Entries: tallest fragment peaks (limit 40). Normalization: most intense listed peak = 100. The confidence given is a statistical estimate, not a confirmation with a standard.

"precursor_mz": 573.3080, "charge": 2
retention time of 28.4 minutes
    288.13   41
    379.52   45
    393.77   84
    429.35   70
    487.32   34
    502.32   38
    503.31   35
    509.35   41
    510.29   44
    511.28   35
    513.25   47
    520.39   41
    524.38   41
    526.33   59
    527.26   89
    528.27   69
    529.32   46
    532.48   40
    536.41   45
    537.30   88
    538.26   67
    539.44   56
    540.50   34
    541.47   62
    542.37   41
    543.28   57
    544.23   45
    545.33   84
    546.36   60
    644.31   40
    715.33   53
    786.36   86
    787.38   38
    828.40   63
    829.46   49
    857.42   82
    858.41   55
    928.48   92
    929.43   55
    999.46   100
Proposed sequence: MRDVAAAAAAAK, 99%
Modifications: none; Formula: C47H84N16O15S; Theoretical neutral mass: 1144.6023 Da; Error: -0.7 ppm; Bond coverage: 8 of 11; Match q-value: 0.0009; From protein: Chorein N-terminal domain-containing protein (TCDM_08064, V5BHK6); Organism: Trypanosoma cruzi; Observed mass: 1144.601 Da; Stretches of unproven order: M1-R2, D3-V4
Assignments: [(502.32, "y6"), (644.31, "y8"), (858.41, "y10"), (288.13, "b2"), (715.33, "b7"), (786.36, "b8"), (857.42, "b9"), (928.48, "b10"), (999.46, "b11"), (787.38, "b8 M+1"), (929.43, "b10 M+1")]

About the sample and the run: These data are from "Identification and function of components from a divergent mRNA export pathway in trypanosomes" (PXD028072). Species sampled: Trypanosoma cruzi Dm28c. Sample conditions: strain: Dm28c; treatment: pull-down bait TcSub2. Proteins were subjected to digestion with trypsin. For these measurements the instrument was LTQ Orbitrap XL ETD. Expect fragment mass errors of up to 0.5 m/z.